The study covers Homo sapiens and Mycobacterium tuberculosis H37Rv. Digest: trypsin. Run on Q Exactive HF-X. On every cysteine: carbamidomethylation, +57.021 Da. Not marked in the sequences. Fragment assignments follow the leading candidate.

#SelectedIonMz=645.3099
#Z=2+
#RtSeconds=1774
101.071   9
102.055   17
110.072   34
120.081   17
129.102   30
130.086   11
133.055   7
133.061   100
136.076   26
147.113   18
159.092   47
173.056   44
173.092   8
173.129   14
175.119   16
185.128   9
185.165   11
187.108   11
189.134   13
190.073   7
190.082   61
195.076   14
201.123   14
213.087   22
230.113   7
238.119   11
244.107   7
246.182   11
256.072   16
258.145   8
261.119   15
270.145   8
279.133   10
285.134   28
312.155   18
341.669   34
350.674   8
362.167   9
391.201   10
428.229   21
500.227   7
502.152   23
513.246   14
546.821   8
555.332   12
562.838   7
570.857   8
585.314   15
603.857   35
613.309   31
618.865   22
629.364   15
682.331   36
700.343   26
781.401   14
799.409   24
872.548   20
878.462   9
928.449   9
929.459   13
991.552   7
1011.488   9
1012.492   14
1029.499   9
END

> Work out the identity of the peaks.
y1 +N: 133.061
y2 +G: 190.082
y3 +A: 261.119
y4 +T: 362.167
b2 +HF: 285.134
b4 +TN: 500.227
b5 +I: 613.309
b6 +S: 700.343
b6(2+): 350.674
b7 +V: 799.409
b8 +E: 928.449
b9 +T: 1029.499
y2-NH3: 173.056
b6-H2O: 682.331
b6-H2O(2+): 341.669
b7-H2O: 781.401
b7-H2O(2+): 391.201
b9-H2O: 1011.488
a5: 585.314
internal-TA: 173.092
internal-IS-CO: 173.129
internal-SV: 187.108
internal-IS: 201.123
internal-TAG: 230.113
immonium E: 102.055
immonium H: 110.072
immonium F: 120.081

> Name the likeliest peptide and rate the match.
HFTNISVETAGN, 0.99

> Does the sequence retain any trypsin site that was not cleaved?
No missed cleavages.

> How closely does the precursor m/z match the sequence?
Calculated m/z: 645.3097; error: +0.4 ppm.

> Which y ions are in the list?
y1, y2, y3 and y4.

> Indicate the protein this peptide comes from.
Uncharacterized protein Rv0479c (Rv0479c, P9WKV7, Mycobacterium tuberculosis), residues 173 to 184.